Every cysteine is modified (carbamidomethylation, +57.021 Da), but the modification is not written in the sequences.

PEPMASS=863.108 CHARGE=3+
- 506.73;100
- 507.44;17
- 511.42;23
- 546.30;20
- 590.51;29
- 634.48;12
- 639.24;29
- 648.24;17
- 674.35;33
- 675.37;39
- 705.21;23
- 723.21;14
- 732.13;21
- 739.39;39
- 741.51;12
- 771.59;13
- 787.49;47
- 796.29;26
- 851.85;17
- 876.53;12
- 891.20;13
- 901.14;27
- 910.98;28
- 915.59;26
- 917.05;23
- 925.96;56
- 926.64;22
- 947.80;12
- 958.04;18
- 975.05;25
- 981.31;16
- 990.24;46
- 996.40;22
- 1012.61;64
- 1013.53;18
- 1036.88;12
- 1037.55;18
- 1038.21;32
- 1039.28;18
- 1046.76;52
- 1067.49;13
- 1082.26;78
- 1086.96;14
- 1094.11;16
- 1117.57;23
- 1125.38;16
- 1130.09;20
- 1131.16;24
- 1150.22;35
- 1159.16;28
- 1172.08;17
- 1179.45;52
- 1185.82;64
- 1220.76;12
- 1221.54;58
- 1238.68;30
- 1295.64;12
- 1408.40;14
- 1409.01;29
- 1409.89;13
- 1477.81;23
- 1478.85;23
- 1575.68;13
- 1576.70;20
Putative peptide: AALAALQQSAAELGLS(+79.97)PGAIQEQAAK - 99%
Cleavages seen: 16 of 25; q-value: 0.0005; Neutral mass: 2586.302 Da; Residues whose order the peaks leave open: A1-A4, A5-L6, S9-E12, G18-A19, E22-Q23
Annotated peaks: 511.42 is b6, 546.30 is y5, 590.51 is y11(2+), 674.35 is y6, 675.37 is y13(2+), 705.21 is b15(2+), 732.13 is y14(2+), 739.39 is b16-H3PO4(2+), 787.49 is y7, 901.14 is b19(2+), 910.98 is y18(2+), 915.59 is y9, 925.96 is y19-H3PO4(2+), 975.05 is y19(2+), 990.24 is y20-H3PO4(2+), 1012.61 is y10, 1013.53 is y10 isotope, 1046.76 is y21-H3PO4(2+), 1082.26 is y22-H3PO4(2+), 1131.16 is y22(2+), 1150.22 is b23(2+), 1172.08 is b25-H3PO4(2+), 1179.45 is y11, 1185.82 is b24(2+), 1220.76 is b13-H2O, 1221.54 is b25(2+), 1238.68 is b13, 1295.64 is b14, 1477.81 is b16-H3PO4, 1478.85 is b16-H3PO4 isotope

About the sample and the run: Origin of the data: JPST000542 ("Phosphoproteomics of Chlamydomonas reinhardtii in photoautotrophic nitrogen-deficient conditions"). Conditions of this sample: organism: Chlamydomonas reinhardtii; material: cells; genotype: wild type; medium: photoautotrophic, nitrogen-deficient, air with 5% CO2. Protease: trypsin. Instrument of acquisition: LTQ Orbitrap. Fragment m/z values are accurate only to about 0.5.